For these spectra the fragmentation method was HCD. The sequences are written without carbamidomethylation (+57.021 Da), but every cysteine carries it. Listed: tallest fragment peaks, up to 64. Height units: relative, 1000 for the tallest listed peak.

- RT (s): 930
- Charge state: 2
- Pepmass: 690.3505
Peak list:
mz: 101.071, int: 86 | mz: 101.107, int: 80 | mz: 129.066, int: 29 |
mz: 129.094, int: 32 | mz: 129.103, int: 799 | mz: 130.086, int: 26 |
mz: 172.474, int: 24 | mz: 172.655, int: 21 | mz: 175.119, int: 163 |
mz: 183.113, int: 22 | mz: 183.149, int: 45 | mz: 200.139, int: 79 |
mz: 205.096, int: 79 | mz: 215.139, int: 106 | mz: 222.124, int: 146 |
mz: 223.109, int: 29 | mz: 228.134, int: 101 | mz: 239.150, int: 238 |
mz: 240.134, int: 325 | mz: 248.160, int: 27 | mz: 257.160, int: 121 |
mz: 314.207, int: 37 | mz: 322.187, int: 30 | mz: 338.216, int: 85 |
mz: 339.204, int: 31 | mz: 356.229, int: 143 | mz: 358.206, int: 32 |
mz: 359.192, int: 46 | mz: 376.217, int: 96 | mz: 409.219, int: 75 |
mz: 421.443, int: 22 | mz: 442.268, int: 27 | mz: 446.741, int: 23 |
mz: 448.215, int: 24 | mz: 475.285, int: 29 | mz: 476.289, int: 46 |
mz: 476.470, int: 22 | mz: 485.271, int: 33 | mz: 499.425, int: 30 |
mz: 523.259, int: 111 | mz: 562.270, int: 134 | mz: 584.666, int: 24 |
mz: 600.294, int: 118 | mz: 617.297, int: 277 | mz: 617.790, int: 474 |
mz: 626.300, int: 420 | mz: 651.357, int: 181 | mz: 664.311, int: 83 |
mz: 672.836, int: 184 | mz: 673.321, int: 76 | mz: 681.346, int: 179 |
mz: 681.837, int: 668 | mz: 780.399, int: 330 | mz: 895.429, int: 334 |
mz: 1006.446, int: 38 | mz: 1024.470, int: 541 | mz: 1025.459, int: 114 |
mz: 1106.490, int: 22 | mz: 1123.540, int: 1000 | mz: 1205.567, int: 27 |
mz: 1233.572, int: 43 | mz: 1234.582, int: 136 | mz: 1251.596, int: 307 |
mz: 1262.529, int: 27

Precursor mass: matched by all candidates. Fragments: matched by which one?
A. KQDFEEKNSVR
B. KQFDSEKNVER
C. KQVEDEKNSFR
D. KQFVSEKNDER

Chosen: C (KQVEDEKNSFR). Ion types: b and y; matched: 8 for A, 7 for B, 18 for C and 7 for D.

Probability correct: 99%
Fragment assignments: y9+ (1123.540), precursor-NH3++ (681.837), y8+ (1024.470), y10-NH3++ (617.790), y10++ (626.300), y7+ (895.429), y6+ (780.399), b2-NH3+ (240.134), y10+ (1251.596), y10-H2O++ (617.297), b2-H2O+ (239.150), y5+ (651.357), precursor-H2O++ (681.346), y1+ (175.119), b3+ (356.229), y10-NH3+ (1234.582), y9++ (562.270), b2+ (257.160), b5+ (600.294), y4+ (523.259), internal QV (228.134), imm. Q (101.071), b3-H2O+ (338.216), a1+ (101.107), internal QV-CO (200.139), y3+ (409.219), y10-H2O+ (1233.572), y8-H2O+ (1006.446), b4+ (485.271), b3-NH3+ (339.204), y2+ (322.187), b10+ (1205.567), y7++ (448.215)